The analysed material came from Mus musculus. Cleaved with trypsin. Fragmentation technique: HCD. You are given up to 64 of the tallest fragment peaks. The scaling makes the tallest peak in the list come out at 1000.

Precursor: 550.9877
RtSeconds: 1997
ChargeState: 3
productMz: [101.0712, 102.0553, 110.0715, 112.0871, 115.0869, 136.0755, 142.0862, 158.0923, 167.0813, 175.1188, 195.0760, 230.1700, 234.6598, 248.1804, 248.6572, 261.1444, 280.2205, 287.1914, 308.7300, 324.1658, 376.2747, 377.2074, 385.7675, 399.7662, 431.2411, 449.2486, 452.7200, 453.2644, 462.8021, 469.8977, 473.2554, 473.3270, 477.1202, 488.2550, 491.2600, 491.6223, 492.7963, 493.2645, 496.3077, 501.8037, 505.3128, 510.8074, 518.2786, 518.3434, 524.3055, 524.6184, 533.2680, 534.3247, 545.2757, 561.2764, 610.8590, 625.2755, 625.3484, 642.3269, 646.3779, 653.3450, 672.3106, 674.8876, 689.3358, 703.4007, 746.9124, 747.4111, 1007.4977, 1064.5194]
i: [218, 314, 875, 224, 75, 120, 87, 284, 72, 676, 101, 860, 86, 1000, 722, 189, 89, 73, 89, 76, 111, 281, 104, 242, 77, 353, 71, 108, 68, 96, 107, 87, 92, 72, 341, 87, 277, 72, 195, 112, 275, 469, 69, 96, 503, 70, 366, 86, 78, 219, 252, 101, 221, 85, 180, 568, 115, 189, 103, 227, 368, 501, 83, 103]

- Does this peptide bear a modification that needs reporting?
  Yes. To report: a TMT 6/10/11-plex tag on the N-terminus and a TMT 6/10/11-plex tag on K1.

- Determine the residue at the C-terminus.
  Arginine, symbol R.

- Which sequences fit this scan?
  [TMT6plex]-K[TMT6plex]GPGPGGPGGAGGAR
Certainty: high

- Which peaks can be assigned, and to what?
  112.0871 [imm(R-NH3)], 158.0923 [y1-NH3], 175.1188 [y1], 230.1700 [cleaved tag], 399.7662 [b4 2+], 431.2411 [y5], 488.2550 [y6], 496.3077 [b7-H2O 2+], 505.3128 [b7 2+], 545.2757 [y7], 610.8590 [b10 2+], 642.3269 [y8], 646.3779 [b11 2+], 674.8876 [b12 2+], 703.4007 [b13 2+], 1007.4977 [y13], 1064.5194 [y14]

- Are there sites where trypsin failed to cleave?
  The chain stayed uncut after K1, which makes 1.

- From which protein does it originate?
  Neurogranin (Nrgn, P60761), residues 54 to 68.